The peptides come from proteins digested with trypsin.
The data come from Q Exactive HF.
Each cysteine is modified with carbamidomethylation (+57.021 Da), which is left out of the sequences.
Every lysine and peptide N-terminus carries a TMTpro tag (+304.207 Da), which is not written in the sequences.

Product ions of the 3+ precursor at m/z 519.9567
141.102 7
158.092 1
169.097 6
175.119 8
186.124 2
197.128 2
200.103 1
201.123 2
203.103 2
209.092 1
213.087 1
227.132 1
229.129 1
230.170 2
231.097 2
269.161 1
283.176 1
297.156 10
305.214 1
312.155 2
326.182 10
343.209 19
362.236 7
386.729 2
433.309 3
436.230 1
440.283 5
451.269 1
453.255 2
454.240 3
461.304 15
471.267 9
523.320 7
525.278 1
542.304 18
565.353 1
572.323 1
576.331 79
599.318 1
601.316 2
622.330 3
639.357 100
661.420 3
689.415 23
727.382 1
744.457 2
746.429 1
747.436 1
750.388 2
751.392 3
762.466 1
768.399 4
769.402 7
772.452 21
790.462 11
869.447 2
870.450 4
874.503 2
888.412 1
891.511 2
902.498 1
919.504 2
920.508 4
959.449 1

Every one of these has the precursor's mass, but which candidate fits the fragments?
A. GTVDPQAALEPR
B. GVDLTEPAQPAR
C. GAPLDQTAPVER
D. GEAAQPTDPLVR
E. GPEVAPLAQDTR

B, namely GVDLTEPAQPAR. Compare the matched b and y ions: 3 for A, 13 for B, 2 for C, 2 for D and 3 for E.

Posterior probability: 0.99
Ion assignments:
m/z 175.12: y_1
m/z 343.21: y_3
m/z 471.27: y_4
m/z 542.30: y_5
m/z 639.36: y_6
m/z 768.40: y_7
m/z 869.45: y_8
m/z 362.24: b_1
m/z 461.30: b_2
m/z 576.33: b_3
m/z 689.42: b_4
m/z 790.46: b_5
m/z 919.50: b_6
m/z 158.09: y_1-NH3
m/z 229.13: y_2-NH3
m/z 326.18: y_3-NH3
m/z 453.26: y_4-H2O
m/z 454.24: y_4-NH3
m/z 525.28: y_5-NH3
m/z 622.33: y_6-NH3
m/z 750.39: y_7-H2O
m/z 772.45: b_5-H2O
m/z 433.31: a_2
m/z 661.42: a_4
m/z 762.47: a_5
m/z 891.51: a_6
m/z 141.10: internal PA-CO
m/z 169.10: internal PA
m/z 200.10: internal AQ
m/z 203.10: internal TE-CO
m/z 213.09: internal TE-H2O
m/z 231.10: internal TE
m/z 297.16: internal PAQ
m/z 305.21: whole tag